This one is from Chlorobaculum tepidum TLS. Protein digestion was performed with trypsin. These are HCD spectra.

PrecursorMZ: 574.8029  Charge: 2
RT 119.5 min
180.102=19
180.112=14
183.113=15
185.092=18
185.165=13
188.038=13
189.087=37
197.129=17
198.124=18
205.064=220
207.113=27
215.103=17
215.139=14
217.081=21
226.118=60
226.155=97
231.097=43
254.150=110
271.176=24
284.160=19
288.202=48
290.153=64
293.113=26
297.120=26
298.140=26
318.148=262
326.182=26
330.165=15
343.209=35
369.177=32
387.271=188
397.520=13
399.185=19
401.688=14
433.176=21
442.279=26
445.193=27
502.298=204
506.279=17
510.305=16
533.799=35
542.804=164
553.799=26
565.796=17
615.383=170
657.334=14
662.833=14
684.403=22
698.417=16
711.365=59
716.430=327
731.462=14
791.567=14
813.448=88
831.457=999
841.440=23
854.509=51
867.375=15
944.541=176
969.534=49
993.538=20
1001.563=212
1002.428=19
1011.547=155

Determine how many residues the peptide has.
Its length is 10 residues.

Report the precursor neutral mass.
The expression (m/z − 1.00728) × 2 evaluates to 1147.591 Da.

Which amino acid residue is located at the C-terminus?
Arginine [R].

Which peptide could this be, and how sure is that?
M(+15.99)GIDTLDVLR
Estimated confidence: 0.99

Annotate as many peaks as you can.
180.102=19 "n/a"
180.112=14 "n/a"
183.113=15 "n/a"
185.092=18 "n/a"
185.165=13 "n/a"
188.038=13 "n/a"
189.087=37 "int. DT-CO"
197.129=17 "int. TL-H2O"
198.124=18 "n/a"
205.064=220 "b_2"
207.113=27 "n/a"
215.103=17 "int. DV"
215.139=14 "int. TL"
217.081=21 "int. DT"
226.118=60 "n/a"
226.155=97 "n/a"
231.097=43 "n/a"
254.150=110 "b_3-CH4SO"
271.176=24 "y_2-NH3"
284.160=19 "n/a"
288.202=48 "y_2"
290.153=64 "a_3"
293.113=26 "n/a"
297.120=26 "n/a"
298.140=26 "n/a"
318.148=262 "b_3"
326.182=26 "n/a"
330.165=15 "int. IDT"
343.209=35 "n/a"
369.177=32 "b_4-CH4SO"
387.271=188 "y_3"
397.520=13 "n/a"
399.185=19 "n/a"
401.688=14 "n/a"
433.176=21 "b_4"
442.279=26 "n/a"
445.193=27 "int. DTLD"
502.298=204 "y_4"
506.279=17 "n/a"
510.305=16 "n/a"
533.799=35 "n/a"
542.804=164 "prec-CH4SO²⁺"
553.799=26 "n/a"
565.796=17 "prec-H2O²⁺"
615.383=170 "y_5"
657.334=14 "n/a"
662.833=14 "n/a"
684.403=22 "n/a"
698.417=16 "y_6-H2O"
711.365=59 "n/a"
716.430=327 "y_6"
731.462=14 "n/a"
791.567=14 "n/a"
813.448=88 "y_7-H2O"
831.457=999 "y_7"
841.440=23 "n/a"
854.509=51 "n/a"
867.375=15 "n/a"
944.541=176 "y_8"
969.534=49 "n/a"
993.538=20 "n/a"
1001.563=212 "y_9"
1002.428=19 "n/a"
1011.547=155 "n/a"